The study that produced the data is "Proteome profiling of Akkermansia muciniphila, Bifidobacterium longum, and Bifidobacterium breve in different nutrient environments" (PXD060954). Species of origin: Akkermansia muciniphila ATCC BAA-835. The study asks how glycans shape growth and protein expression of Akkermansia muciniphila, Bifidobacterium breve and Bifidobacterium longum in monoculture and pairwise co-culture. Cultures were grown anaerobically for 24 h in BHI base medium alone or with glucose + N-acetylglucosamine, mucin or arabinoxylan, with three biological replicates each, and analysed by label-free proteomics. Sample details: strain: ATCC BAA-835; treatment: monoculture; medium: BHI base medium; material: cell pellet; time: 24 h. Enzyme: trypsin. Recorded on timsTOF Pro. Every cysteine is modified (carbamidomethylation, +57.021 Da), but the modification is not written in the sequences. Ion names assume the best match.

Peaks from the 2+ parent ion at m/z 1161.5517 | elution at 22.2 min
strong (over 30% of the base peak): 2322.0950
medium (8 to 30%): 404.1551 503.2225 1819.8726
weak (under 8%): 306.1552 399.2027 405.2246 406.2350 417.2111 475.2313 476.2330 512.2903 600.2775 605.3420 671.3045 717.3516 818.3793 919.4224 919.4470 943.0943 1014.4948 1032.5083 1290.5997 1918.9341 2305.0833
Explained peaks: y2 +MR = 306.1552 | y3 +V = 405.2246 | y5 +TV = 605.3420 | y11 = 1290.5997 | y16 = 1819.8726 | y17 +V = 1918.9341 | b3 +GW[Dioxidation]Q = 404.1551 | b4 +V = 503.2225 | b5 +P = 600.2775 | b6 +A = 671.3045 | b7 +F = 818.3793 | b8 +T = 919.4224 | b9 +L = 1032.5083 | b9-H2O = 1014.4948 | parent = 2322.0950 | int PAFT = 417.2111
Plausible peptides:
1. GW[Dioxidation]QVPAFTLPANCQDTVVMR - 0.85
Mods: dioxidation on W2
Chemical formula: C101H156N28O31S2
Theoretical neutral mass: 2321.0933 Da
Share of listed intensity explained: 92%
Cleavages seen: 10 of 19
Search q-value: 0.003
Protein's organism: Akkermansia muciniphila